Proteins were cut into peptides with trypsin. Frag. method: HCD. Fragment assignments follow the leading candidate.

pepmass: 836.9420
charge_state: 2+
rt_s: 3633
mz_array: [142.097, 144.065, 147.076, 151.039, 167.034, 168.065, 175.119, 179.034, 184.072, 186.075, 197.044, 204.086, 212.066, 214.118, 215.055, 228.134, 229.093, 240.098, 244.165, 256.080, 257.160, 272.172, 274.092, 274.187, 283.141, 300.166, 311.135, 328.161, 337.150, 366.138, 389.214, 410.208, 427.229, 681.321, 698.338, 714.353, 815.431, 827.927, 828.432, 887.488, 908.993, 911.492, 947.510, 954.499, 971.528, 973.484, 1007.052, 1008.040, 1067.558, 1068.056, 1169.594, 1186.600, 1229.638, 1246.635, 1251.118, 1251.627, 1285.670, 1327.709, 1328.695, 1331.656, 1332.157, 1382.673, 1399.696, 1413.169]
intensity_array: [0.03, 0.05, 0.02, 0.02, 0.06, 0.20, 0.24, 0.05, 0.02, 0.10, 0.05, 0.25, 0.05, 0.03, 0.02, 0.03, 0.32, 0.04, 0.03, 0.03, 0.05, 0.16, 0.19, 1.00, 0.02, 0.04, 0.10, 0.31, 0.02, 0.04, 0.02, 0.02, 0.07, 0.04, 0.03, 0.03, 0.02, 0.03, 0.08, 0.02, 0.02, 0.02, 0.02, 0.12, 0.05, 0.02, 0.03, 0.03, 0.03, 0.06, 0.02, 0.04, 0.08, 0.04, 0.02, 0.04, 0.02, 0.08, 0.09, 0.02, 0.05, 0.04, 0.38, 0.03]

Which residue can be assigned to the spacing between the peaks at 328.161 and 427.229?
The peaks are 99.068 apart, matching valine (V) with residue mass 99.068.

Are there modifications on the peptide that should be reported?
None to report.

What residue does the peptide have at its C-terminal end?
Arginine [R].

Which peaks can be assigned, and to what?
175.119 is y1, 274.187 is y2, 389.214 is y3, 971.528 is y8, 229.093 is b2, 328.161 is b3, 427.229 is b4, 1399.696 is b12, 257.160 is y2-NH3, 954.499 is y8-NH3, 1327.709 is y11-H2O, 1328.695 is y11-NH3, 212.066 is b2-NH3, 311.135 is b3-NH3, 1382.673 is b12-NH3, 300.166 is a3, 828.432 is p-NH3++, 214.118 is int. NV

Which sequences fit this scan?
NNVVFQPLSREDVR 0.99

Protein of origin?
Mucin 4, cell surface associated (A0A5F5PJL2), residues 1035 to 1048; it is shared, with other genes numbering 1.

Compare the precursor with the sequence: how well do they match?
With a calculated m/z of 836.9419, the error comes to +0.1 ppm.

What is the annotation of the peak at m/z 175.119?
The signal at m/z 175.119 is annotated y1: the last residue (R), charge 1+.